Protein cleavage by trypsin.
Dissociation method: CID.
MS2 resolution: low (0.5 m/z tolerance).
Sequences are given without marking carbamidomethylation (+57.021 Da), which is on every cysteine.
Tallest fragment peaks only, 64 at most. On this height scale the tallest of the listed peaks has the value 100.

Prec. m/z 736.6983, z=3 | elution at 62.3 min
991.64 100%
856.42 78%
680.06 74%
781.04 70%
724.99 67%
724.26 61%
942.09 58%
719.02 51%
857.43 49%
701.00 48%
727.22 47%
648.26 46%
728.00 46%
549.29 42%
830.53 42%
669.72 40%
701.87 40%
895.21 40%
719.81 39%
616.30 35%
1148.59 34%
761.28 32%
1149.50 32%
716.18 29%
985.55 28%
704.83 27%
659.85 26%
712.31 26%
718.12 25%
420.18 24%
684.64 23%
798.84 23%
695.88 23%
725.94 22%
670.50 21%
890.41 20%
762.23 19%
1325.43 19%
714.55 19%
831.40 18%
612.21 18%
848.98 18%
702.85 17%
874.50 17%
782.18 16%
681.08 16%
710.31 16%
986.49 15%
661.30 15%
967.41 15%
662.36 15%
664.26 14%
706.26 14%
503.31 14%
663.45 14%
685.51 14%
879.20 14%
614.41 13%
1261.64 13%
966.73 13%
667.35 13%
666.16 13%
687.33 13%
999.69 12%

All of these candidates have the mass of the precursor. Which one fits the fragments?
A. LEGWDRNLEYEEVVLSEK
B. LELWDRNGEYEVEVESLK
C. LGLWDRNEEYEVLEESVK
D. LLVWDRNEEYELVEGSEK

D fits best.

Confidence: high
Annotated peaks:
420.18  y4
549.29  y5
648.26  y6
659.85  b10++
724.26  b11++
761.28  y7
762.23  y7 isotope
781.04  b12++
830.53  b13++
848.98  y14++
890.41  y8
895.21  b14++
942.09  y15++
967.41  b16++
991.64  y16++